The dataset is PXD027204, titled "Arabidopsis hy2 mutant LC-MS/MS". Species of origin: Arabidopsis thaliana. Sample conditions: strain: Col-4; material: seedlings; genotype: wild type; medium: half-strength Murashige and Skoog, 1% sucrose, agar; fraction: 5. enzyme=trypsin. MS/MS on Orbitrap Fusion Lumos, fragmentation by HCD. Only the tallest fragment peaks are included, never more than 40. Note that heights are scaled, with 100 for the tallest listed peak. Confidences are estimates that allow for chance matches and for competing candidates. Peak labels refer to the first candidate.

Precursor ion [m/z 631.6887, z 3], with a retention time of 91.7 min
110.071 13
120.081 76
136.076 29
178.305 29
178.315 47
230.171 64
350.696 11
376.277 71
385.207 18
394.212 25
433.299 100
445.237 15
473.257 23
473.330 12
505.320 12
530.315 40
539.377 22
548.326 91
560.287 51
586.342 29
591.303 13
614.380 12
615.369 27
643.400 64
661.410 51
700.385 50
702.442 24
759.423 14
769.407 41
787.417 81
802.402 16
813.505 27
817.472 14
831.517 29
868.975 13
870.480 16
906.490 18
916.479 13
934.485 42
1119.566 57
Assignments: {"376.277": "y1", "433.299": "y2", "548.326": "y3", "661.410": "y4", "831.517": "y6", "473.257": "b2", "586.342": "b3", "700.385": "b4", "787.417": "b5", "934.485": "b6", "1119.566": "b8", "530.315": "y3-H2O", "643.400": "y4-H2O", "813.505": "y6-H2O", "769.407": "b5-H2O", "916.479": "b6-H2O", "759.423": "a5", "906.490": "a6", "120.081": "immonium F", "230.171": "tag ion"}
Proposed sequence: [TMT6plex]-ENINSFQGLLDGK[TMT6plex] (99%)
Modifications: a TMT 6/10/11-plex tag on the N-terminus and a TMT 6/10/11-plex tag on K13 | Molecular formula: C78[13C]8H139N19[15N]2O26 | Precursor error: +1.8 ppm | Intensity explained: 70% | Cleavages seen: 11 of 12 | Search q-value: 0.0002 | Order not shown by the fragments: E1-N2